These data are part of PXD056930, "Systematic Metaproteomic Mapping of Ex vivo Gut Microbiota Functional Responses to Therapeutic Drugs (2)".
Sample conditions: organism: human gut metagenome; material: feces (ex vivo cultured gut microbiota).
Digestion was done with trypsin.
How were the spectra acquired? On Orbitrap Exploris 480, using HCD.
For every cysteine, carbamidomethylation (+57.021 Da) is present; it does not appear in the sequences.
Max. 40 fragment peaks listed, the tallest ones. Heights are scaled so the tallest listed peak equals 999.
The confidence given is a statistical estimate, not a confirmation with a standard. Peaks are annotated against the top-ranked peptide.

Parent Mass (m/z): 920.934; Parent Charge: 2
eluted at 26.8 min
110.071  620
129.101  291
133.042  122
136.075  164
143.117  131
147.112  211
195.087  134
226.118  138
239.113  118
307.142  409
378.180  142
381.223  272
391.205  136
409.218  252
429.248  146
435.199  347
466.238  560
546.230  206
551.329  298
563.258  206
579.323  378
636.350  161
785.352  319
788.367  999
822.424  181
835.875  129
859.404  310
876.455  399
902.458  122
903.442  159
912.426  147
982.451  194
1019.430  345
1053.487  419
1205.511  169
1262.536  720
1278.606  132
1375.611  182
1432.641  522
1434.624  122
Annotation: y(7) at 788.367 | y(11) at 1262.536 | imm(H) at 110.071 | b(5) at 466.238 | y(13) at 1432.641 | b(10) at 1053.487 | y(2) at 307.142 | b(6) at 579.323 | y(4) at 435.199 | y(9) at 1019.430 | y(14)^2 at 785.352 | y(8) at 859.404 | a(6) at 551.329 | y(1)-18 at 129.101 | a(4) at 381.223 | b(4) at 409.218 | y(1) at 147.112 | y(5)-17 at 546.230 | y(5) at 563.258 | b(9) at 982.451 | y(12) at 1375.611 | b(8) at 822.424 | y(10) at 1205.511 | b(7) at 636.350 | y(3) at 378.180 | internal PQ at 226.118 | b(4)-18 at 391.205 | internal HG at 195.087 | b(12) at 1278.606 | a(2) at 143.117 | y(15)^2 at 835.875 | imm(C(cam)) at 133.042 | internal TH at 239.113
Putative IDs:
#1 GLTHGIGWCAPQQGACK [99%]
Calculated mass: 1839.8509 Da
Explained intensity: 89%
Cleavages seen: 14 of 16
Observed mass: 1839.853 Da
Termini: one end was not made by the enzyme
Residues the ladder does not order: G1-L2, P11-Q12